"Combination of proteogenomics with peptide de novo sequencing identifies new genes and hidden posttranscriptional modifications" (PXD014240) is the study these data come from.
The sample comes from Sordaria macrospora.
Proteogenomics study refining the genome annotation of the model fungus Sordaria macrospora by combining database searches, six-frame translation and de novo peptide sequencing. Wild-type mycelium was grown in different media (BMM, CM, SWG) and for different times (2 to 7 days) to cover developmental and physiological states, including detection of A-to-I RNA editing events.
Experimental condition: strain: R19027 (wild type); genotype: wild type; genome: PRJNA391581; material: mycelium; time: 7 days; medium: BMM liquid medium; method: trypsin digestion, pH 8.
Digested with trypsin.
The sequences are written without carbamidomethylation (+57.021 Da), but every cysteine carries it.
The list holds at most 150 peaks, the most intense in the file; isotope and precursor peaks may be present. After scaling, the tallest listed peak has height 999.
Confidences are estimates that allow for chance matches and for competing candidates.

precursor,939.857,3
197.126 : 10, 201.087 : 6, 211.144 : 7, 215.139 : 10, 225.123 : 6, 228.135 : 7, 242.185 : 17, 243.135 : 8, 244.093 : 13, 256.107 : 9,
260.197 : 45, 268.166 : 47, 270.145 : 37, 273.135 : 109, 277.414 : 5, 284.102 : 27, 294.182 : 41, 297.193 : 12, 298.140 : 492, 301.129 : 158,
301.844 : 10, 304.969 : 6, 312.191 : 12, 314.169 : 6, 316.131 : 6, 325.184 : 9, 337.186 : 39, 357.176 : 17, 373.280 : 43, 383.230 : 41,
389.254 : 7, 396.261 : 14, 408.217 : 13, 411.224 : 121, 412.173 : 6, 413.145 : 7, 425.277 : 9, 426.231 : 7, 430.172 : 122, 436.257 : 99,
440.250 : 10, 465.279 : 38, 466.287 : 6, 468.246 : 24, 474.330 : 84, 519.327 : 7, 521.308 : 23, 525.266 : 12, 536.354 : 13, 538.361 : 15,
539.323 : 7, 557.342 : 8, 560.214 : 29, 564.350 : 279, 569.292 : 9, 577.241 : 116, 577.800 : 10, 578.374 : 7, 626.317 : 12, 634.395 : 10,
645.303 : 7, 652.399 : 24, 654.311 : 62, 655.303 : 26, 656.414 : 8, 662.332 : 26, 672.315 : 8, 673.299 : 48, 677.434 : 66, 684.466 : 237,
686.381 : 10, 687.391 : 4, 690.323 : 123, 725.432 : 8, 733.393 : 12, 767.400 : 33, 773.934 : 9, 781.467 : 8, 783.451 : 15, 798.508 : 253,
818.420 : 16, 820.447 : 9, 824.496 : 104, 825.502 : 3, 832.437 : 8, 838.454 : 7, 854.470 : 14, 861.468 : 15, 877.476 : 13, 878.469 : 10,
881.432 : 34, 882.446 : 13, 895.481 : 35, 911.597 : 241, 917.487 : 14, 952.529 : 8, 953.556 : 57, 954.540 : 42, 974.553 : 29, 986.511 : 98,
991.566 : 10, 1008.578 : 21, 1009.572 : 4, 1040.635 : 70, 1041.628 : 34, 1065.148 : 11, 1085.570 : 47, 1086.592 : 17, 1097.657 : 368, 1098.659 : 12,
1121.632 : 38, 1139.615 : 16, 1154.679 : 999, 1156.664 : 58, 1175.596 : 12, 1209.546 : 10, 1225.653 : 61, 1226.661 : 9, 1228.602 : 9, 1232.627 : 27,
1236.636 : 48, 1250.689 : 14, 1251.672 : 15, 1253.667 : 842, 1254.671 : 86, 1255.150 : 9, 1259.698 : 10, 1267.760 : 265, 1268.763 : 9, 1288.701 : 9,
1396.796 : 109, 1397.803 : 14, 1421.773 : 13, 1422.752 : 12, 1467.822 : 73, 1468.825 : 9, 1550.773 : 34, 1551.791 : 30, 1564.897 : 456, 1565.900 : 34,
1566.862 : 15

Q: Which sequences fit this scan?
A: NWEFLKPAPAVPAELGGEINPLTLLK (confidence 99%)

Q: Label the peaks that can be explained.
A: 1154.679: y11+; 1253.667: b11+; 298.140: PAE internal; 1564.897: y15+; 1097.657: y10+; 1267.760: y12+; 798.508: y7+; 911.597: y8+; 684.466: y6+; 301.129: b2+; 690.323: b5+; 430.172: b3+; 411.224: PAEL internal; 577.241: b4+; 273.135: a2+; 1396.796: y13+; 436.257: PAPAV internal; 986.511: b8+; 1254.671: b11+ isotope; 474.330: y4+; 1040.635: y9+; 673.299: b5-NH3+; 1236.636: b11-NH3+; 268.166: PAV internal; 260.197: y2+; 373.280: y3+; 294.182: PLT-H2O internal; 337.186: PAPA internal; 1565.900: y15+ isotope; 560.214: b4-NH3+; 284.102: b2-NH3+; 662.332: a5+; 468.246: PAELG internal; 357.176: EIN internal; 242.185: y2-H2O+; 818.420: b6+; 538.361: PLTLL internal; 1397.803: y13+ isotope; 244.093: GGE internal; 1098.659: y10+ isotope; 525.266: PAELGG internal; 312.191: PLT internal; 297.193: KPA internal; 215.139: LT internal; 577.800: b10++; 991.566: y20-H2O++; 1268.763: y12+ isotope; 325.184: INP internal; 569.292: b10-NH3++; 425.277: PLTL internal; 672.315: b5-H2O+; 243.135: EL internal; 413.145: b3-NH3+; 389.254: FLK internal; 228.135: IN internal; 211.144: PL internal; 316.131: WE internal; 314.169: AEL internal; 201.087: AE internal; 225.123: EL-H2O internal

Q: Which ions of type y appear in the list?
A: y2, y3, y4, y6, y7, y8, y9, y10, y11, y12, y13 and y15.